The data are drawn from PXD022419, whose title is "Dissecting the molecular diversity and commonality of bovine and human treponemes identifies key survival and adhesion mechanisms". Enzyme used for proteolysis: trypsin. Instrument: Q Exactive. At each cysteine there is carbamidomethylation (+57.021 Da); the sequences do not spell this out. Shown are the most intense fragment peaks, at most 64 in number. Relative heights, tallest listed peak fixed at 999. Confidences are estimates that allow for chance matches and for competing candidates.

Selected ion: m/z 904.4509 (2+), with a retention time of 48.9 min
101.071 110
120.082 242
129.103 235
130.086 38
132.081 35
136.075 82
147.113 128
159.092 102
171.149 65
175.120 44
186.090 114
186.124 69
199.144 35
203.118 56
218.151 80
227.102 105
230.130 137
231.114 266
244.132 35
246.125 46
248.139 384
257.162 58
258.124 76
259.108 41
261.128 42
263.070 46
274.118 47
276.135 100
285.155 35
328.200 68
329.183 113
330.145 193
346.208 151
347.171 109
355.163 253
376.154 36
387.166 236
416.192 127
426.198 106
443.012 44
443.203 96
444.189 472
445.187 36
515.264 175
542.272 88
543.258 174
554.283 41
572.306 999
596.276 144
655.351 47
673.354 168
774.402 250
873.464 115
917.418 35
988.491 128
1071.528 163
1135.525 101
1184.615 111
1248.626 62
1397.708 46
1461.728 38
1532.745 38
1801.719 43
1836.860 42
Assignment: QFAGGVIM[+15.9949]DVTTPEQAK (99%)
Modified residues: oxidation on M8; Share of listed intensity explained: 77%; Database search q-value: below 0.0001
Assignments:
  101.07 a(1)
  120.08 imm(F)
  129.10 y(1)-H2O
  130.09 y(1)-NH3
  147.11 y(1)
  218.15 y(2)
  227.10 internal-PE
  248.14 a(2)
  258.12 b(2)-H2O
  259.11 b(2)-NH3
  261.13 internal-IM[+15.9949]
  263.07 internal-M[+15.9949]D
  276.14 b(2)
  285.16 internal-AGGV
  328.20 y(3)-H2O
  329.18 y(3)-NH3
  330.15 b(3)-NH3
  346.21 y(3)
  347.17 b(3)
  355.16 internal-PEQ
  376.15 internal-IM[+15.9949]D
  387.17 b(4)-NH3
  426.20 internal-PEQA
  443.20 b(5)-H2O
  444.19 b(5)-NH3
  542.27 b(6)-H2O
  543.26 b(6)-NH3
  554.28 y(5)-H2O
  572.31 y(5)
  655.35 b(7)-H2O
  673.35 b(7)
  774.40 y(7)
  873.46 y(8)
  917.42 b(9)-H2O
  988.49 y(9)
  1071.53 y(10)-CH4SO
  1135.53 b(11)
  1184.62 y(11)-CH4SO
  1248.63 y(11)
  1461.73 y(14)
  1532.75 y(15)